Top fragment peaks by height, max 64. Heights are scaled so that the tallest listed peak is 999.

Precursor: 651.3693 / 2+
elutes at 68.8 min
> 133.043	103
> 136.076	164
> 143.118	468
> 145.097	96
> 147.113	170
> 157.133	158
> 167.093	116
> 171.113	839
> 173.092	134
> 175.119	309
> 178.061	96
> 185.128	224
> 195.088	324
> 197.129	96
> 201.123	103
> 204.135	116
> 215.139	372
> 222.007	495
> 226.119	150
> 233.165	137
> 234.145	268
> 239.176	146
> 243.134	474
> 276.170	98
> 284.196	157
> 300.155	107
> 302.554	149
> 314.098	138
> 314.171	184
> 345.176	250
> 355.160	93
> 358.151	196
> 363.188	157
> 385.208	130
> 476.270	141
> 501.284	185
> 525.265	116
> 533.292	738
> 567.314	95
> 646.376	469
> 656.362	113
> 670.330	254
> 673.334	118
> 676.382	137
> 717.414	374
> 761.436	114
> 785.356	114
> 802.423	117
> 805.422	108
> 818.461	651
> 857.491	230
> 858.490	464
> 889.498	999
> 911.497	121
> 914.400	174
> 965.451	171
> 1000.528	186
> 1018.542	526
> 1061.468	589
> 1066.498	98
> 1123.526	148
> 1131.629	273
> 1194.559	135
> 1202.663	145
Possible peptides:
- VALEATAIGLESK (0.99)
Elemental formula: C57H100N14O20
Bonds covered: 12 of 12
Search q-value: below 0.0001
From protein: Xylulose kinase (KK1_009332, A0A151TSY0)
Protein positions: 235-247
Measured neutral mass: 1300.724 Da
Stretches of unproven order: none
Fragment ions:
- 147.113: y1 +K
- 234.145: y2 +S
- 363.188: y3 +E
- 476.270: y4 +L
- 533.292: y5 +G
- 646.376: y6 +I
- 717.414: y7 +A
- 818.461: y8 +T
- 889.498: y9 +A
- 1018.542: y10 +E
- 1131.629: y11 +L
- 1202.663: y12 +A
- 171.113: b2 +VA
- 284.196: b3 +L
- 656.362: b7
- 345.176: y3-H2O
- 1000.528: y10-H2O
- 567.314: b6-H2O
- 143.118: a2
- 145.097: int AT-CO
- 157.133: int AL-CO
- 173.092: int AT
- 185.128: int AL
- 215.139: int LE-CO
- 243.134: int LE
- 300.155: int GLE
- 314.171: int ALE
- 385.208: int ALEA
Further peaks fit a co-eluting peptide: GHYLNATAGTC(+57.02)EEMIKR, 3+, precursor 650.98. Ions: y1 175.119, b2 195.088, b3 358.151, y5 676.382, y6 805.422, y7 965.451, y8 1066.498, y9 1123.526, y10 1194.559

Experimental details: The sample derives from Cajanus cajan. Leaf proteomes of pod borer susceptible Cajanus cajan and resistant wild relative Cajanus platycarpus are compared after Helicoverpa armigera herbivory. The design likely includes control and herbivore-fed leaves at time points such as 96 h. Sample details: material: leaf. The protein sample was treated with trypsin for digestion. Instrument used: Q Exactive HF.